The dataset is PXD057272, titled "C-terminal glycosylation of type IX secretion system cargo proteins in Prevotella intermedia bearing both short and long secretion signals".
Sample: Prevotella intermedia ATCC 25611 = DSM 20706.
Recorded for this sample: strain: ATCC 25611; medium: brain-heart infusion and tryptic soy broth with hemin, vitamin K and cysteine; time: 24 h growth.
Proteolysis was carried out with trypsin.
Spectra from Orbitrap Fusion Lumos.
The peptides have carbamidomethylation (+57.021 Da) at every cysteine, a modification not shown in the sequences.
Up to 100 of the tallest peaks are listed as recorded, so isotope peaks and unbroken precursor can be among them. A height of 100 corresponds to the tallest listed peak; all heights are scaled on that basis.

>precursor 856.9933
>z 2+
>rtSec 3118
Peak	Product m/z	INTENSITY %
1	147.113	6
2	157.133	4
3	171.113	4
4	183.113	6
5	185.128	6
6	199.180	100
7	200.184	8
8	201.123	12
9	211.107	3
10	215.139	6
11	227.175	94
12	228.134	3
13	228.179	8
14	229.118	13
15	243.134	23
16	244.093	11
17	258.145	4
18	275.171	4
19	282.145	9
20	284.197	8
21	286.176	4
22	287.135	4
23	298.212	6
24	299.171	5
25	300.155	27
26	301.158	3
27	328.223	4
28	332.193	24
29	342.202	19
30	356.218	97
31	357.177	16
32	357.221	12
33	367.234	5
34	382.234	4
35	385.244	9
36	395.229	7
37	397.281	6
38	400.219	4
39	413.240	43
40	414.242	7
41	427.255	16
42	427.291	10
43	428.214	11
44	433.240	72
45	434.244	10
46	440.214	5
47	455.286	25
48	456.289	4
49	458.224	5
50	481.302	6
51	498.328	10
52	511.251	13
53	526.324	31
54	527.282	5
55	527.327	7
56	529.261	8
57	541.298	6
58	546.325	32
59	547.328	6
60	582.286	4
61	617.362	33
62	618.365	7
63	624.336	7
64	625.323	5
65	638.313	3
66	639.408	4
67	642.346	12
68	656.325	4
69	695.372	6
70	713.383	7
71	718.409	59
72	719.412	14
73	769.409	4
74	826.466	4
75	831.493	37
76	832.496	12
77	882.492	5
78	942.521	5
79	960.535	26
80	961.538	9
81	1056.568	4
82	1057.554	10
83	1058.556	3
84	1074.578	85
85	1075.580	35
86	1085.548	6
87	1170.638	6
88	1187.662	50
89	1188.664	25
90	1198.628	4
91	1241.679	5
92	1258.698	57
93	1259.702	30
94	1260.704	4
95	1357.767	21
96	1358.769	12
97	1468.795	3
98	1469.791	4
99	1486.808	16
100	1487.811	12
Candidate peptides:
* IIEVAINEITAITGQK (99%)
PTMs: none
Chemical formula: C76H133N19O25
Theoretical neutral mass: 1711.9720 Da
Mass error: +0.0 ppm
Bonds covered: 14 of 15
Organism: Prevotella intermedia
Assigned peaks:
ion	m/z
a2	199.180
b3	356.218
b2	227.175
y10	1074.578
y4	433.240
y7	718.409
y12	1258.698
y11	1187.662
IEVA internal	413.240
y8	831.493
y10 iso1	1075.580
y6	617.362
y5	546.325
b5	526.324
y12 iso1	1259.702
EVA internal	300.155
y9	960.535
y11 iso1	1188.664
b4	455.286
y3	332.193
IE internal	243.134
y13	1357.767
IEV internal	342.202
INE internal	357.177
y14	1486.808
y7 iso1	719.412
EV internal	229.118
EV-28 internal	201.123
y14 iso1	1487.811
b3 iso1	357.221
y13 iso1	1358.769
y8 iso1	832.496
AINE internal	428.214
NE internal	244.093
y10-17	1057.554
y4 iso1	434.244
a5	498.328
a4	427.291
EVA-18 internal	282.145
y9 iso1	961.538
VAI internal	284.197
b2 iso1	228.179
a2 iso1	200.184
b5 iso1	527.327
y6 iso1	618.365
IEVA internal iso1	414.242
y5 iso1	547.328
AI internal	185.128
IT internal	215.139
y11-17	1170.638
y1	147.113
b8	882.492
y12-17	1241.679
NEIT internal	458.224
y9-18	942.521
AIN internal	299.171
AI-28 internal	157.133
TGQ internal	287.135
VA internal	171.113
b4 iso1	456.289
a3	328.223
y12 iso2	1260.704
y2-17	258.145
y2	275.171
ITGQ internal	400.219
ITA internal	286.176
b6	639.408
y14-17	1469.791
y10-18	1056.568
y14-18	1468.795
IN internal	228.134
y10-17 iso1	1058.556
EV-18 internal	211.107
EVA internal iso1	301.158